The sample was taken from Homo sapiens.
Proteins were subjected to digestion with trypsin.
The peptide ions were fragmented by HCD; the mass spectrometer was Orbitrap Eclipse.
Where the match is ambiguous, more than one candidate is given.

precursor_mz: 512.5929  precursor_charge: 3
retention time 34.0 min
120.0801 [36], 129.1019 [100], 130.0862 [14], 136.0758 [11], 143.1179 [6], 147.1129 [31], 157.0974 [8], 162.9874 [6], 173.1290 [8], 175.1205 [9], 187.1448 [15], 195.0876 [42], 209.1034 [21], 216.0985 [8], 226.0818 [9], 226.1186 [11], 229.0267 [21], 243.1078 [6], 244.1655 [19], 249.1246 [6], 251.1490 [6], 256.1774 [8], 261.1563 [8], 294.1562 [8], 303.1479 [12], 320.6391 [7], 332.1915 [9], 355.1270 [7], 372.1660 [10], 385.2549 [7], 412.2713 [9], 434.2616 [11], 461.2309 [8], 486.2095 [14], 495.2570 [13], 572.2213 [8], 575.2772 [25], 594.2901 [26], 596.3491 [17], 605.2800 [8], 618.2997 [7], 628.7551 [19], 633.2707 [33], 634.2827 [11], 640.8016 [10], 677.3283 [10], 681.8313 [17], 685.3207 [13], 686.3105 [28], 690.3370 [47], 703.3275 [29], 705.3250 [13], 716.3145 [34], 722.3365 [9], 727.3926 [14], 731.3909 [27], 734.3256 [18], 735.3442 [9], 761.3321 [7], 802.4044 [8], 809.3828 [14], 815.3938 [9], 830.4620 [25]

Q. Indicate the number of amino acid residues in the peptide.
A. 14 residues.

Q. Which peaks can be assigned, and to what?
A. [(147.11, "y1 +K"), (434.26, "y4 +SSL"), (594.29, "y5 +C[+57.0215]"), (722.34, "y6 +Q"), (809.38, "y7 +S"), (640.80, "y11(2+)"), (690.34, "y12(2+) +V"), (157.10, "b2 +GV"), (412.27, "b4 +VR"), (596.35, "b6 +PS"), (727.39, "b7 +M"), (130.09, "y1-NH3"), (705.33, "y6-NH3"), (681.83, "y12-NH3(2+)"), (129.10, "a2")]

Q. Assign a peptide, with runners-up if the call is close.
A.
* GVVRPSMSQC[+57.0215]SSLK | 99%

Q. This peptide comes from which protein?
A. IQ motif and SEC7 domain-containing protein 1 (IQSEC1, Q6DN90), residues 881 to 894.

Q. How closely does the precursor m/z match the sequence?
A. A theoretical m/z of 512.5938 puts the error at -1.8 ppm.